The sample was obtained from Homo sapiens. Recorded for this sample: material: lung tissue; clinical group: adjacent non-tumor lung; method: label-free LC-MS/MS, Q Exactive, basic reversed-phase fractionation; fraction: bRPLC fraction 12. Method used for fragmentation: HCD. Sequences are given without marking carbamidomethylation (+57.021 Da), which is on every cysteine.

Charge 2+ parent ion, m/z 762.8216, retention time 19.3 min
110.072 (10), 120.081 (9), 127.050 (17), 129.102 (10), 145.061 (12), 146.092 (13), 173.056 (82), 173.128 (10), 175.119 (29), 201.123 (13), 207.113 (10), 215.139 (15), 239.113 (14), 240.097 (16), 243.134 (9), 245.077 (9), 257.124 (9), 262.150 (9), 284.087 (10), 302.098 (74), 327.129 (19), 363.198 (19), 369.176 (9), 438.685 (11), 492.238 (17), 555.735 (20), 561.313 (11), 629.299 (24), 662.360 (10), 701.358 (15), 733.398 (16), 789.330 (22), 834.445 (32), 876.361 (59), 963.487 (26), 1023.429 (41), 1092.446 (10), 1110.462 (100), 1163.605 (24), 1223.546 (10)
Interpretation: GDEISFSCHETSR
Reliability: very strong
Elemental formula: C61H93N19O25S | Calculated mass: 1523.6311 Da | Matched intensity: 71% | Bonds covered: 11 of 12 | Protein match: C4b-binding protein alpha chain (C4BPA, P04003) | Protein positions: 392-404 | Precursor neutral mass: 1523.629 Da | Order not fixed by the main ion series: G1-D2
Labelled peaks:
110.072: imm H
120.081: imm F
145.061: a2
173.056: b2
173.128: int IS-CO
175.119: y1
201.123: int IS
215.139: int EI-CO
243.134: int EI
245.077: int DE
262.150: y2
284.087: b3-H2O
302.098: b3
363.198: y3
438.685: y7^2+
492.238: y4
555.735: y9^2+
629.299: y5
789.330: y6
876.361: y7
1023.429: y8
1092.446: y9-H2O
1110.462: y9
1223.546: y10